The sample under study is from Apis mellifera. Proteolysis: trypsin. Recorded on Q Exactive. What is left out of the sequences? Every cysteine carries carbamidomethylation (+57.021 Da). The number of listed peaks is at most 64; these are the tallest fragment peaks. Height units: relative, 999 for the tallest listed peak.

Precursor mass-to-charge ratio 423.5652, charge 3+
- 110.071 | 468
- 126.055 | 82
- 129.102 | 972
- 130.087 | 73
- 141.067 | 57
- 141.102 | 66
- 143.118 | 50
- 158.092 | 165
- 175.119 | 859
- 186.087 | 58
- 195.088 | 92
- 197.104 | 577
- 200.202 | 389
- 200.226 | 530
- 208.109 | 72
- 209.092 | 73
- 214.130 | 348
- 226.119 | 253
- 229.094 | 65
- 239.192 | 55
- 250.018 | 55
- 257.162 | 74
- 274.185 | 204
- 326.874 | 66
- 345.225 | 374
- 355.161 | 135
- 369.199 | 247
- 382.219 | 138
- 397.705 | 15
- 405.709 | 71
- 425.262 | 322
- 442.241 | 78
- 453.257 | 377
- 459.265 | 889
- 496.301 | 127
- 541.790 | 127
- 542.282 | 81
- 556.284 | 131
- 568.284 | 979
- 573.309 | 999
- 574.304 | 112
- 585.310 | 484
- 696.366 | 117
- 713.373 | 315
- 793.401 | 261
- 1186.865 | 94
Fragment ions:
158.09: y1-NH3
175.12: y1
186.09: int. NA
197.10: b2-NH3
214.13: b2
229.09: int. NN
257.16: y2-NH3
274.19: y2
345.23: y3
355.16: int. PAAD
382.22: b4
405.71: b8++
425.26: a5
442.24: y4-NH3
453.26: b5
459.27: y4
556.28: y5-NH3
568.28: b6
573.31: y5
696.37: b7
793.40: b8-NH3
Sequence: GRPAADKNNAVR
Confidence: 99%
Modified residues: none; Chemical formula: C51H89N21O17; Calculated monoisotopic mass: 1267.6745 Da; Precursor error: -0.6 ppm; Bonds covered: 9 of 11; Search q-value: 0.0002; Species: Apis mellifera; Observed mass: 1267.674 Da